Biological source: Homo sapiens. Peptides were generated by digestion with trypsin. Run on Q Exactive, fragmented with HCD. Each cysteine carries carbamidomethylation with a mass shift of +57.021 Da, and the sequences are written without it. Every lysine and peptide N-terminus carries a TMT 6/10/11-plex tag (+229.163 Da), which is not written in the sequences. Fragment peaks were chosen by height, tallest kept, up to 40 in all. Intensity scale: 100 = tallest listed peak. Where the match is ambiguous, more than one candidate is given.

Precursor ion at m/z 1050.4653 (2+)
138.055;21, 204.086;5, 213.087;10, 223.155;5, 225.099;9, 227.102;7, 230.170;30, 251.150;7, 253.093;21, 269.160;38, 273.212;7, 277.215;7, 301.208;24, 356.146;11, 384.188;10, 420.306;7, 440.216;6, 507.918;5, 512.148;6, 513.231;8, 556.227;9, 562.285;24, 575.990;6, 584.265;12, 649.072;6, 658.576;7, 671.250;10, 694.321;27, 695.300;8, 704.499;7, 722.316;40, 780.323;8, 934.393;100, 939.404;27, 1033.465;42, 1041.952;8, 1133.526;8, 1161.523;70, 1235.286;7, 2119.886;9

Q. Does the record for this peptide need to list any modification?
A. No modifications to list.

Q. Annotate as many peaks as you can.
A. 269.160 -> y2 | 384.188 -> y3 | 513.231 -> y4 | 584.265 -> y5 | 939.404 -> y8 | 301.208 -> b1 | 562.285 -> b3 | 722.316 -> b4 | 934.393 -> b6 | 1033.465 -> b7 | 1161.523 -> b8 | 251.150 -> y2-H2O | 695.300 -> y6-H2O | 273.212 -> a1 | 694.321 -> a4 | 1133.526 -> a8 | 1041.952 -> prec-NH3^2 | 213.087 -> int(PD) | 225.099 -> int(DH-CO) | 227.102 -> int(PE) | 253.093 -> int(DH) | 356.146 -> int(PEE) | 440.216 -> int(PDVQ) | 556.227 -> int(PEEAE) | 671.250 -> int(PEEAED) | 230.170 -> cleaved tag

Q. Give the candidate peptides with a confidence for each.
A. ATCCPDVQPEEAEDHL 99%

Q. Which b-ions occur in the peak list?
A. b1, b3, b4, b6, b7 and b8.

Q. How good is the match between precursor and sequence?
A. Error in ppm: +1.0 (calculated m/z 1050.4642).